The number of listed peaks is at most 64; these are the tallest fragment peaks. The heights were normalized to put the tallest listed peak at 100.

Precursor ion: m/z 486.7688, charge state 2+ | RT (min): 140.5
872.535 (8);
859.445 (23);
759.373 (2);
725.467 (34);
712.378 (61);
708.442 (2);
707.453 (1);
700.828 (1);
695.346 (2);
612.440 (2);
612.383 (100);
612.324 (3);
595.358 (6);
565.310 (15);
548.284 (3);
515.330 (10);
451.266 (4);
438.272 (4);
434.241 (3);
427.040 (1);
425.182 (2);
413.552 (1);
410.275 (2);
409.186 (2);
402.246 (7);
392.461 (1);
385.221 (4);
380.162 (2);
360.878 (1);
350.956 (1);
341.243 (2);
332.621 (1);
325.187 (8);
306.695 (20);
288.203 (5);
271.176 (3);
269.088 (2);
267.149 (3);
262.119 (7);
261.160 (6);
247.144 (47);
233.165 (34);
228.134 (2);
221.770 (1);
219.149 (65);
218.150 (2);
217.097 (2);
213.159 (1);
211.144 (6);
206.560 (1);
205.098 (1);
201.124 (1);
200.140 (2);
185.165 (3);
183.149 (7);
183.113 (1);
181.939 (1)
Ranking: {"LFFNYLR": "99%"}
Molecular formula: C49H69N11O10
Calculated monoisotopic mass: 971.5229 Da
Intensity explained: 30%
Bond coverage: 5 of 6
Protein match: Molybdenum ABC transporter, periplasmic molybdenum-binding protein (modA-2, Q8KC81)
Organism: Chlorobaculum tepidum
Precursor neutral mass: 971.523 Da
Residues whose order the peaks leave open: L6-R7
Annotated peaks: a2+ at 233.17, b2+ at 261.16, y2-NH3+ at 271.18, y2+ at 288.20, int FFN at 409.19, int FNY at 425.18, y3-NH3+ at 434.24, y3+ at 451.27, y4-NH3+ at 548.28, y4+ at 565.31, y5-NH3+ at 695.35, y5+ at 712.38, y6+ at 859.45
Probable co-eluting peptide: VFLPLNIR (2+), giving b2+ at 247.14, y3+ at 402.25, y4+ at 515.33, y5+ at 612.38, y6+ at 725.47, y7+ at 872.54

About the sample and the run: The sample derives from Chlorobaculum tepidum TLS. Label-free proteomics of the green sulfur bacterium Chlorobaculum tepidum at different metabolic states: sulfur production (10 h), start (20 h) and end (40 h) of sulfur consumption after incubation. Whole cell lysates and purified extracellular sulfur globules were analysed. Sample conditions: material: whole cell lysate; time: 40 hours post incubation. Protein cleavage by trypsin. The fragments were produced by HCD.